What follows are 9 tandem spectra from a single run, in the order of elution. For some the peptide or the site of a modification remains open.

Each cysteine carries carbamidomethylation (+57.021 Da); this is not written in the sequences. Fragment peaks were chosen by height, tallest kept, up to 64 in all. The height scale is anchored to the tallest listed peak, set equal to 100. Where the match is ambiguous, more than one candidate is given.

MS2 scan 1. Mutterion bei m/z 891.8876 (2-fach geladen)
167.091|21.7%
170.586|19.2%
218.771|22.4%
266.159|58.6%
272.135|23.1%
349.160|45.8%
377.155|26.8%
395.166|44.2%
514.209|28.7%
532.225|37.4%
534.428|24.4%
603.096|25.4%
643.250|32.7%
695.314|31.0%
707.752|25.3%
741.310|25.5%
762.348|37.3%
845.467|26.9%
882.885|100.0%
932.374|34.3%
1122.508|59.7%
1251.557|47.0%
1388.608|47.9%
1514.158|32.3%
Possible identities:
  EAGHHEAAEASHE[+14.0157]EHK | 15%
  EAGHHEAAEASHEE[+14.0157]HK | 15%
Same sequence; the site is what is uncertain.
Annotation, taking the likeliest candidate: 266.159 (y2-18), 377.155 (b4-18), 395.166 (b4), 514.209 (b5-18), 532.225 (b5), 643.250 (b6-18), 741.310 (b14-18^2+), 762.348 (y6-18), 882.885 (p-18^2+), 932.374 (b9), 1122.508 (y10), 1251.557 (y11), 1388.608 (y12)

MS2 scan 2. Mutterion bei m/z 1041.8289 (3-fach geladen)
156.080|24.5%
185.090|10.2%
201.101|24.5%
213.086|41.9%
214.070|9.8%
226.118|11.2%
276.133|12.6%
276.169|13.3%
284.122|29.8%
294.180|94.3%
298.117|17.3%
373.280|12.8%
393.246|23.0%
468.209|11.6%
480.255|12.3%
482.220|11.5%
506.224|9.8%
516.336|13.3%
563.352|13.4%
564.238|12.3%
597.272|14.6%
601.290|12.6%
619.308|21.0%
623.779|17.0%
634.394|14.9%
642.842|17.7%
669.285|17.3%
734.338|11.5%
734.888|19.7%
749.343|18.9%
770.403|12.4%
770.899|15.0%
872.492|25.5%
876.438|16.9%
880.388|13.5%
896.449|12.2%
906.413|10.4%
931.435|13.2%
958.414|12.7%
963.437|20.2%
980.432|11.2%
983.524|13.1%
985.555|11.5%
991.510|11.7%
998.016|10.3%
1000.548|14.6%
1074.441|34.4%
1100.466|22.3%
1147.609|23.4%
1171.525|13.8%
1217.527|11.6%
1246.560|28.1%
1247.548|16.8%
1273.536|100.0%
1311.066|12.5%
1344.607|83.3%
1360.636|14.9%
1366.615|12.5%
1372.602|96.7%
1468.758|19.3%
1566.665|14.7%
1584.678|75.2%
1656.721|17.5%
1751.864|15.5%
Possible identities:
  [+42.0106]-WSVSGDREDAAGVPDAPSHFQHTAGLVFK | 35%
Annotation: 185.090 (int(PS)), 201.101 (a1), 213.086 (int(PD)), 276.133 (int(FQ)), 276.169 (y2-18), 284.122 (int(PDA)), 294.180 (y2), 298.117 (b2-18), 393.246 (y3), 563.352 (y5), 564.238 (b10-18^2+), 597.272 (int(PSHFQ)), 634.394 (y6), 642.842 (y11^2+), 734.888 (y13^2+), 770.403 (y14^2+), 770.899 (y14^2+ 13C), 872.492 (y8), 876.438 (y16^2+), 983.524 (y9-17), 1000.548 (y9), 1074.441 (b9), 1147.609 (y10), 1273.536 (b12), 1344.607 (a13), 1372.602 (b13), 1468.758 (y13), 1566.665 (b15-18), 1584.678 (b15), 1751.864 (y16)

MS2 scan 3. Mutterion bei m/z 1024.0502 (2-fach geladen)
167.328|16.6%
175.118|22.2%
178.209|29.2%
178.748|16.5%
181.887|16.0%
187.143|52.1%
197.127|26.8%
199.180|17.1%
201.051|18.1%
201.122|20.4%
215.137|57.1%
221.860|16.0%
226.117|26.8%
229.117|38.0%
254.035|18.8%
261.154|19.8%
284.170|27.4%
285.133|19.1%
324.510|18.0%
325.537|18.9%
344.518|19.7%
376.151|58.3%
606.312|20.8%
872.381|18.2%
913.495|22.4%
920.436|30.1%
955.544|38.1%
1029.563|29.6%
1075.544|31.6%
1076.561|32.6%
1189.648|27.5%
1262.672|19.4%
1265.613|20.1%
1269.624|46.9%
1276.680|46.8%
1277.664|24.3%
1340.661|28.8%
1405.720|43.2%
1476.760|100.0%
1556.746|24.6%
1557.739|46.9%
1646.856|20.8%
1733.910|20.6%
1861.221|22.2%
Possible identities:
  TIVSGIAESFSPE[+14.0157]EIIGKR | 40%
  TIVSGIAESFSPEE[+14.0157]IIGKR | 40%
Same sequence; the site is what is uncertain.
Annotation, taking the likeliest candidate: 175.118 (y1), 187.143 (a2), 197.127 (b2-18), 215.137 (b2), 955.544 (y8), 1189.648 (y10), 1276.680 (y11), 1405.720 (y12), 1476.760 (y13), 1646.856 (y15)

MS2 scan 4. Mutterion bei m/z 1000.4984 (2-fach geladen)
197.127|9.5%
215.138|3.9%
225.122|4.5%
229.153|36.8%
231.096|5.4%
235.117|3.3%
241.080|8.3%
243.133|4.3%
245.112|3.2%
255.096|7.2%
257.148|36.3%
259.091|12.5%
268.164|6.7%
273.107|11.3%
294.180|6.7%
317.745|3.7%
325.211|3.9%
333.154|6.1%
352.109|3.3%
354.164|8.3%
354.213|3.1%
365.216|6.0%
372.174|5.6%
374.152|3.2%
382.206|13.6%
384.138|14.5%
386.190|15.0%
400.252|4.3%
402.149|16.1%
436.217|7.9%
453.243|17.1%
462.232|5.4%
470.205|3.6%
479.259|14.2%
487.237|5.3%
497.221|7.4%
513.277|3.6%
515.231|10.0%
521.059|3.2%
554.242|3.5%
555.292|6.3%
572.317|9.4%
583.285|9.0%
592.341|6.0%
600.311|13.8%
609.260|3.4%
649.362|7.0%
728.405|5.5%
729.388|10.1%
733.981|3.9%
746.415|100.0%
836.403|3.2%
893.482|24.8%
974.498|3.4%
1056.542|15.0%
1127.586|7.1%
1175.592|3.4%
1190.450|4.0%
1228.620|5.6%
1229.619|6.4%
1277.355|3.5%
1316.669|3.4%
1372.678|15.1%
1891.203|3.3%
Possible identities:
  IEEE[+14.0157]LGSTAYFPGLNAFK | 50%
  IE[+14.0157]EELGSTAYFPGLNAFK | 30%
  IEE[+14.0157]ELGSTAYFPGLNAFK | 10%
Same sequence; the site is what is uncertain.
Annotation, taking the likeliest candidate: 215.138 (a2), 225.122 (b2-18), 229.153 (int(E[+14.0157]L-28)), 231.096 (int(EE-28)), 241.080 (int(EE-18)), 243.133 (b2), 245.112 (int(EE[+14.0157]-28)), 255.096 (int(EE[+14.0157]-18)), 257.148 (int(E[+14.0157]L)), 259.091 (int(EE)), 268.164 (int(PGL)), 273.107 (int(EE[+14.0157])), 294.180 (y2), 333.154 (int(NAF)), 354.164 (b3-18), 365.216 (y3), 372.174 (b3), 382.206 (int(PGLN)), 384.138 (int(EEE[+14.0157]-18)), 386.190 (int(EE[+14.0157]L)), 402.149 (int(EEE[+14.0157])), 453.243 (int(PGLNA)), 462.232 (y4-17), 479.259 (y4), 487.237 (a4), 497.221 (b4-18), 515.231 (b4), 592.341 (y5), 600.311 (int(PGLNAF)), 649.362 (y6), 729.388 (y7-17), 746.415 (y7), 893.482 (y8), 1056.542 (y9), 1127.586 (y10), 1228.620 (y11), 1229.619 (y11 13C), 1372.678 (y13)

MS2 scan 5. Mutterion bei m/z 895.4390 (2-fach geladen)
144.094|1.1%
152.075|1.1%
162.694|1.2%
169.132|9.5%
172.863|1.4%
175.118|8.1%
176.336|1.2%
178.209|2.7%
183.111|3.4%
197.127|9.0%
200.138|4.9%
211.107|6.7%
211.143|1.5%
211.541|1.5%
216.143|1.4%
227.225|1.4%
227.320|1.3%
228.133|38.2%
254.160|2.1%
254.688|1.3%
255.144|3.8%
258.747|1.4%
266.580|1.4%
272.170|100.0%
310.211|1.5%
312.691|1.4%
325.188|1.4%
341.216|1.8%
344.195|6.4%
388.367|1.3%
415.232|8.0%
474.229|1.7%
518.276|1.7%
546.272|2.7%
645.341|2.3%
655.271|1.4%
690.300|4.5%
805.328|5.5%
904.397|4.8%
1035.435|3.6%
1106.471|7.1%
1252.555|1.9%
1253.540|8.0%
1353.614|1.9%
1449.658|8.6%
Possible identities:
  LNIPVFAMVDTN[+0.9840]SDPR | 95%
Annotation: 169.132 (int(PV-28)), 175.118 (y1), 197.127 (int(PV)), 200.138 (a2), 211.107 (b2-17), 211.143 (int(IP)), 228.133 (b2), 254.160 (y2-18), 255.144 (y2-17), 272.170 (y2), 310.211 (int(IPV)), 341.216 (b3), 344.195 (int(PVF)), 415.232 (int(PVFA)), 474.229 (y4), 546.272 (int(PVFAM)), 645.341 (int(PVFAMV)), 690.300 (y6), 805.328 (y7), 904.397 (y8), 1035.435 (y9), 1106.471 (y10), 1253.540 (y11), 1449.658 (y13)

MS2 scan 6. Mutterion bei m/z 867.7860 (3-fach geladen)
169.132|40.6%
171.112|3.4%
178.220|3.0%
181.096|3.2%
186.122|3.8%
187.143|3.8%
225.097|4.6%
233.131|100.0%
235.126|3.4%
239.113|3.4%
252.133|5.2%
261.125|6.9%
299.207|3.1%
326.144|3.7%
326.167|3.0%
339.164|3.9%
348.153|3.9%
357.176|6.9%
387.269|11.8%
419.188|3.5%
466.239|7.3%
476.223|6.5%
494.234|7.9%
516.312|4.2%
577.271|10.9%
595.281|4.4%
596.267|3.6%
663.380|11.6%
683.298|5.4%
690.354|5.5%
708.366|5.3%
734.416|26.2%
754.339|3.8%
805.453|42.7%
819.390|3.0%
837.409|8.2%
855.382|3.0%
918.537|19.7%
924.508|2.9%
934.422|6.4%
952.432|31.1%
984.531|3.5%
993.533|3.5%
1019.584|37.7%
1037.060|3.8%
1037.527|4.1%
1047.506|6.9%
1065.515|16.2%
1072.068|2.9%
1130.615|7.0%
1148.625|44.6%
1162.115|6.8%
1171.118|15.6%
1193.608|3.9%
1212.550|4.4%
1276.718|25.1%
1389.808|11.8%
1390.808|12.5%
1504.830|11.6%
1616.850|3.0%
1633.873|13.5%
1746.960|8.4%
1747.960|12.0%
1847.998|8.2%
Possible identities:
  M[+15.9949]IPTASHTLEDIKETLAAFEAIR[+28.0313] | 90%
Annotation: 186.122 (y1-17), 225.097 (int(SH)), 233.131 (a2), 239.113 (int(HT)), 261.125 (b2), 299.207 (y2-17), 326.144 (int(SHT)), 348.153 (int(AFE)), 357.176 (int(PTAS)), 387.269 (y3), 419.188 (int(AAFE)), 494.234 (int(PTASH)), 516.312 (y4), 595.281 (int(PTASHT)), 663.380 (y5), 690.354 (b7-64), 734.416 (y6), 805.453 (y7), 918.537 (y8), 924.508 (y16^2+), 1019.584 (y9), 1072.068 (y19^2+), 1130.615 (y10-18), 1148.625 (y10), 1162.115 (y21-18^2+), 1171.118 (y21^2+), 1212.550 (b11), 1276.718 (y11), 1389.808 (y12), 1390.808 (y12 13C), 1504.830 (y13), 1616.850 (y14-17), 1633.873 (y14), 1746.960 (y15), 1747.960 (y15 13C), 1847.998 (y16)

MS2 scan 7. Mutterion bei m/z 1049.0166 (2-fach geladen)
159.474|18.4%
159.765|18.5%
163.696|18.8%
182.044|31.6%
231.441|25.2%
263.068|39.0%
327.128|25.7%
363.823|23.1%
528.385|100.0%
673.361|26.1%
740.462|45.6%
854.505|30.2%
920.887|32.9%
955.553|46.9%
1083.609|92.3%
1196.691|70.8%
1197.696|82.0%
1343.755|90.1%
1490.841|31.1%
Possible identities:
  DM[+15.9949]QDTFFIQTNPDVLLR[+28.0313] | 85%
Annotation: 263.068 (b2), 327.128 (b3-64), 528.385 (y4), 740.462 (y6), 854.505 (y7), 955.553 (y8), 1083.609 (y9), 1196.691 (y10), 1197.696 (y10 13C), 1343.755 (y11), 1490.841 (y12)

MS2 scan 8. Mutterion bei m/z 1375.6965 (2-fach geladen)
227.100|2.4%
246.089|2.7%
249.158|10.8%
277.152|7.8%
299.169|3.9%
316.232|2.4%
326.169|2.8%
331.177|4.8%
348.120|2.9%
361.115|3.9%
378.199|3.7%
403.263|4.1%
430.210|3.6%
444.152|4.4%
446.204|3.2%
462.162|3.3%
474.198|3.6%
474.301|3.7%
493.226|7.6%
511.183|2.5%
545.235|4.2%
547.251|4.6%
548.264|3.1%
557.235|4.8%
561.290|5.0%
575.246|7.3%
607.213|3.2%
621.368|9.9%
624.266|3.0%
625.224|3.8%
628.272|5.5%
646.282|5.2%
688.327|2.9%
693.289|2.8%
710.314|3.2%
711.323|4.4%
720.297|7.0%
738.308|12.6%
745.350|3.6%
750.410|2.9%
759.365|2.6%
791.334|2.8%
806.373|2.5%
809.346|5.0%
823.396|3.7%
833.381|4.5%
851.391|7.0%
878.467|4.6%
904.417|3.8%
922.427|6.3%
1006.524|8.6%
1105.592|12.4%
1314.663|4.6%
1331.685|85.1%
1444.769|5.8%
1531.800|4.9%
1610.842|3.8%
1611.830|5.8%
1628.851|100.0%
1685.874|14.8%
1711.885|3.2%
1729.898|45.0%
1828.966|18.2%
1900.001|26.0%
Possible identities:
  YITDMGGIAVTPSIPEVQQEFASLR[+28.0313] | 90%
Annotation: 227.100 (int(PE)), 246.089 (int(MGG)), 249.158 (a2), 277.152 (b2), 299.169 (int(GGIA)), 316.232 (y2), 326.169 (int(PEV)), 348.120 (int(TDM)), 361.115 (int(DMGG)), 378.199 (b3), 403.263 (y3), 474.301 (y4), 493.226 (b4), 621.368 (y5), 624.266 (b5), 710.314 (a7), 711.323 (int(PEVQQE)), 720.297 (b7-18), 738.308 (b7), 750.410 (y6), 823.396 (a8), 833.381 (b8-18), 851.391 (b8), 878.467 (y7), 904.417 (b9-18), 922.427 (b9), 1006.524 (y8), 1105.592 (y9), 1314.663 (y11-17), 1331.685 (y11), 1444.769 (y12), 1531.800 (y13), 1610.842 (y14-18), 1611.830 (y14-17), 1628.851 (y14), 1711.885 (y15-18), 1729.898 (y15), 1828.966 (y16), 1900.001 (y17)

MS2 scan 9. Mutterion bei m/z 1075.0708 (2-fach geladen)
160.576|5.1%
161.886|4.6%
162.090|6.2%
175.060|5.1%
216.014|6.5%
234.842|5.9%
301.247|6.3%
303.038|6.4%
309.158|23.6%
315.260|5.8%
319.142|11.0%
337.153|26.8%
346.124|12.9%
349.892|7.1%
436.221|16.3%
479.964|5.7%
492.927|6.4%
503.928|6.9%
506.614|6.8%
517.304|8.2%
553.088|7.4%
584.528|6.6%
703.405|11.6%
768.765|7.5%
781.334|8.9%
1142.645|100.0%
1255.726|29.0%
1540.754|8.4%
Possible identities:
  [+42.0106]-FFVSEEILPQTLSVLQTR | 40%
Annotation: 162.090 (a1), 309.158 (a2), 319.142 (b2-18), 337.153 (b2), 346.124 (int(SEE)), 436.221 (b3), 517.304 (y4), 703.405 (y6), 781.334 (b6), 1142.645 (y10), 1255.726 (y11)

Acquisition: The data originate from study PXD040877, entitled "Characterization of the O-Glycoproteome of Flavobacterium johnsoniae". This sample is of Flavobacterium johnsoniae UW101 origin. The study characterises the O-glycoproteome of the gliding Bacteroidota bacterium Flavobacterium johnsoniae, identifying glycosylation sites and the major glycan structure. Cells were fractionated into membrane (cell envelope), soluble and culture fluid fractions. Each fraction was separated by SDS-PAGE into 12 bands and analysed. Sample details: strain: UW101; material: soluble fraction; extract: SDS-PAGE gel bands, trypsin digest. The proteins underwent trypsin digestion. Spectra were acquired on Orbitrap Fusion Lumos.